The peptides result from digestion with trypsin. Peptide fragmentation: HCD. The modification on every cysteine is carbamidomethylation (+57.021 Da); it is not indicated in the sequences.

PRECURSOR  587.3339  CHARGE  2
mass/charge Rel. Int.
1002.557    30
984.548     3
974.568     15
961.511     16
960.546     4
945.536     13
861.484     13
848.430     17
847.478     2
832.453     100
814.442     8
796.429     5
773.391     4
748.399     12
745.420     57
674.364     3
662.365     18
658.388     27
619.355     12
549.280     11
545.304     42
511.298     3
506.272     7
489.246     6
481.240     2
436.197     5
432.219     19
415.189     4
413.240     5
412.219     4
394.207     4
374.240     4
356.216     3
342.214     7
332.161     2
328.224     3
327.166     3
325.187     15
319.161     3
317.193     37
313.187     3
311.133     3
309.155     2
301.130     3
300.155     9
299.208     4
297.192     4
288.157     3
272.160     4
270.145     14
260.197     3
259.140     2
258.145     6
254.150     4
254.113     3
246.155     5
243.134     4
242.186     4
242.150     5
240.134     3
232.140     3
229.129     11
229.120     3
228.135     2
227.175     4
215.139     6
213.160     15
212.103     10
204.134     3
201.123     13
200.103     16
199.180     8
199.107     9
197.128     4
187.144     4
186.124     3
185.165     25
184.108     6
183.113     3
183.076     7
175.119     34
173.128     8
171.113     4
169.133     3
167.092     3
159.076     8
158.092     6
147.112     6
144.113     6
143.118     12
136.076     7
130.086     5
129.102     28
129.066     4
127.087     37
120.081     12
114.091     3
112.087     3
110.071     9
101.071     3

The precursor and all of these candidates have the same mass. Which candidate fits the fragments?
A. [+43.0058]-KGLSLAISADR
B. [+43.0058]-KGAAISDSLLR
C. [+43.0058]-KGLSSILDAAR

C; [+43.0058]-KGLSSILDAAR. b and y ions matched: 7 for A, 5 for B and 12 for C.

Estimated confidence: high
Explained peaks: 112.087 imm. R-NH3; 143.118 int(GL-CO); 144.113 a1; 158.092 y1-NH3; 171.113 int(GL); 173.128 int(LS-CO); 175.119 y1; 183.113 int(LS-H2O); 199.180 int(IL-CO); 201.123 int(LS); 212.103 b2-NH3; 227.175 int(IL); 229.120 int(LD); 229.129 b2; 240.134 int(GLS-H2O); 246.155 y2; 258.145 int(GLS); 270.145 int(LSS-H2O); 288.157 int(LSS); 300.155 int(LDA); 317.193 y3; 325.187 b3-NH3; 342.214 b3; 412.219 b4-NH3; 413.240 int(ILDA); 415.189 y4-NH3; 432.219 y4; 545.304 y5; 658.388 y6; 745.420 y7; 814.442 y8-H2O; 832.453 y8; 945.536 y9; 984.548 y10-H2O; 1002.557 y10